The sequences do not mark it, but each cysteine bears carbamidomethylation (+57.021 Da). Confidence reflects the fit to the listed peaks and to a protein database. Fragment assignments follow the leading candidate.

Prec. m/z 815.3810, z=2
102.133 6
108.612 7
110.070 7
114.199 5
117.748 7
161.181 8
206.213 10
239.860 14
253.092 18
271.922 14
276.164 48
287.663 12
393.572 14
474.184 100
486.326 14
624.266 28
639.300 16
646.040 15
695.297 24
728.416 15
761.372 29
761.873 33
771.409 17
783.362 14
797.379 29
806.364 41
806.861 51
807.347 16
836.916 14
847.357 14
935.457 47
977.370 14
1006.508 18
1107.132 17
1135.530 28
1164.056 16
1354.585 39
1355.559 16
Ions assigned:
  276.16 y2
  935.46 y8
  1006.51 y9
  1135.53 y10
  253.09 b2
  624.27 b5
  695.30 b6
  1354.59 b12
  806.36 p-18^2
  806.86 p-17^2
  110.07 imm H
ID: HDELEAPSMKTDTR
Probability: 0.90
Modifications: none; Theoretical neutral mass: 1628.7464 Da; Precursor error: +0.6 ppm; Share of listed intensity explained: 42%; Precursor neutral mass: 1628.747 Da

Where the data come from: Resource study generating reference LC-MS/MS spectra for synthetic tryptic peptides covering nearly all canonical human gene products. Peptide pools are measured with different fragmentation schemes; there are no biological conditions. Experimental condition: run type: standard. Method used for fragmentation: HCD. Source: synthetic peptides.